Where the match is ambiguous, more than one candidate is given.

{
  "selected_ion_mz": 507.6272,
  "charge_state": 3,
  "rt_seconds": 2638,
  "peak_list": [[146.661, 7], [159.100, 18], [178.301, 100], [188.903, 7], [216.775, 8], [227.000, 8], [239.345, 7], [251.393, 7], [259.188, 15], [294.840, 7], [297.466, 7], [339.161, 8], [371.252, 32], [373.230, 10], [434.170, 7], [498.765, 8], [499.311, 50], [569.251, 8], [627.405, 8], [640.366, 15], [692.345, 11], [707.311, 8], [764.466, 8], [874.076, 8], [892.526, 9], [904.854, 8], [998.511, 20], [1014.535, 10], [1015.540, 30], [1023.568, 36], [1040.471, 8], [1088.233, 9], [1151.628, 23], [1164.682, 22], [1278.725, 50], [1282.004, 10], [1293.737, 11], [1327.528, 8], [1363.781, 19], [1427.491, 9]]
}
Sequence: NINGITQHKQIVR
Estimated probability: 99%
PTMs: none; Elemental formula: C65H113N23O19; Error: +1.0 ppm; Share of listed intensity explained: 44%; Backbone bonds with an ion: 6 of 12; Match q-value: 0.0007; Protein match: Serrate RNA effector molecule homolog (SRRT, Q9BXP5); Taxon: Homo sapiens; Measured neutral mass: 1519.860 Da
Marked peaks: 159.100 (z1) | 371.252 (z3) | 499.311 (z4) | 627.405 (z5) | 764.466 (z6) | 892.526 (z7) | 1023.568 (c9) | 1151.628 (c10) | 1164.682 (z10+H) | 1278.725 (z11+H) | 1293.737 (y11) | 1363.781 (c12)

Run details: The sample under study is from Homo sapiens. The sample: strain: U2OS; material: cells; genotype: HPF1 knockout; treatment: hydrogen peroxide; dose: 2 mM; time: 10 min; extract: whole cell lysate, mono-ADP-ribose peptide enrichment. Cleaved with trypsin. These are ETD spectra acquired on Orbitrap Fusion Lumos.